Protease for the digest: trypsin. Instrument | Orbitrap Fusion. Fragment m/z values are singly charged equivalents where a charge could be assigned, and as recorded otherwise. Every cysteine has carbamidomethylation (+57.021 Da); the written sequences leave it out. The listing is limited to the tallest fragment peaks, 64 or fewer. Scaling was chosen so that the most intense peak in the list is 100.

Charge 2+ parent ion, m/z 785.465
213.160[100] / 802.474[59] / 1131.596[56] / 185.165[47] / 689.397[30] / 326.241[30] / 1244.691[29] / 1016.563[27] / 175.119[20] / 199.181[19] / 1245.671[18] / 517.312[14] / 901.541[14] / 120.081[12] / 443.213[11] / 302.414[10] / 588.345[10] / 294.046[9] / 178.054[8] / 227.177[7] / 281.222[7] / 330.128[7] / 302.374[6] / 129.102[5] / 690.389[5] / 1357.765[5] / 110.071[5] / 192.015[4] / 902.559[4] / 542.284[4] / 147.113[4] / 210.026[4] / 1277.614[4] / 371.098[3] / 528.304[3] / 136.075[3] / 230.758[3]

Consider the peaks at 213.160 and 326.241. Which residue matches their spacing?
Peak-to-peak difference 113.081; matches leucine or isoleucine (L/I), residue mass 113.084.

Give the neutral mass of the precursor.
M = (m/z − 1.00728) × 2 = 1568.915 Da.

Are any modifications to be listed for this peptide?
Nope.

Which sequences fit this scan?
VLIIDDVITAGTAIR (99%)

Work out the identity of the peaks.
175.119  y1
185.165  a2
199.181  internal LI-CO
213.160  b2
227.177  internal LI
326.241  b3
330.128  internal DDV
443.213  internal IDDV
517.312  y5
588.345  y6
689.397  y7
802.474  y8
901.541  y9
1016.563  y10
1131.596  y11
1244.691  y12
1357.765  y13

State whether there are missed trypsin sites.
Missed cleavages: none.

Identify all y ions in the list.
y1, y5, y6, y7, y8, y9, y10, y11, y12 and y13.

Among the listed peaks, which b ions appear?
b2 and b3.

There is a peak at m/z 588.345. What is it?
Assignment for m/z 588.345: y6, i.e. the last 6 residues (AGTAIR), charge 1+.